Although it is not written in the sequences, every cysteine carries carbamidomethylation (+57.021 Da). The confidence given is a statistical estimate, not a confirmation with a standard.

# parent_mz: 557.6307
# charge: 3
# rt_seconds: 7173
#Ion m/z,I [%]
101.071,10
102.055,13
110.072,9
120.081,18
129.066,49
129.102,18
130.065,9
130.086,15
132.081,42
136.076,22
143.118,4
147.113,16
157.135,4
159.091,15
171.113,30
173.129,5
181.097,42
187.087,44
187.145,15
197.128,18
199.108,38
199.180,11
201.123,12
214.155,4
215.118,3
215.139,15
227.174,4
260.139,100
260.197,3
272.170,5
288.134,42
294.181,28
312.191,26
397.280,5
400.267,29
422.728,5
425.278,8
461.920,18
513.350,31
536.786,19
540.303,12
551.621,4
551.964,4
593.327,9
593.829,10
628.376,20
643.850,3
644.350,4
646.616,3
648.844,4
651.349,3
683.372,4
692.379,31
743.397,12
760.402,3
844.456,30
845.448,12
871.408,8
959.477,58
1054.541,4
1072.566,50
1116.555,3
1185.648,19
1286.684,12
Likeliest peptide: TWPTIIDTDDLPRK, confident
Mods: none
Calculated monoisotopic mass: 1669.8675 Da
Precursor mass error: +1.6 ppm
Taxon: Homo sapiens
Measured neutral mass: 1669.870 Da
Fragment matches:
129.102  y1-H2O
130.086  y1-NH3
147.113  y1
159.091  imm. W
171.113  int. PT-CO
181.097  int. PT-H2O
187.145  int. TI-CO
197.128  int. TI-H2O
199.108  int. PT
199.180  int. II-CO
215.139  int. TI
227.174  int. II
260.139  a2
288.134  b2
294.181  int. PTI-H2O
312.191  int. PTI
400.267  y3
422.728  y7++
425.278  int. PTII
461.920  y12+++
513.350  y4
536.786  y9++
540.303  int. PTIID
551.621  prec-H2O+++
593.327  y10++
593.829  y10++ iso1
628.376  y5
643.850  y11++
644.350  y11++ iso1
683.372  y12-H2O++
692.379  y12++
743.397  y6
844.456  y7
959.477  y8
1054.541  y9-H2O
1072.566  y9
1185.648  y10
1286.684  y11

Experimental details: Sample source (organism): Homo sapiens. Recorded for this sample: method: Q Exactive, LC-MS/MS. Enzymatic digestion was performed using trypsin. Peptides were fragmented with HCD.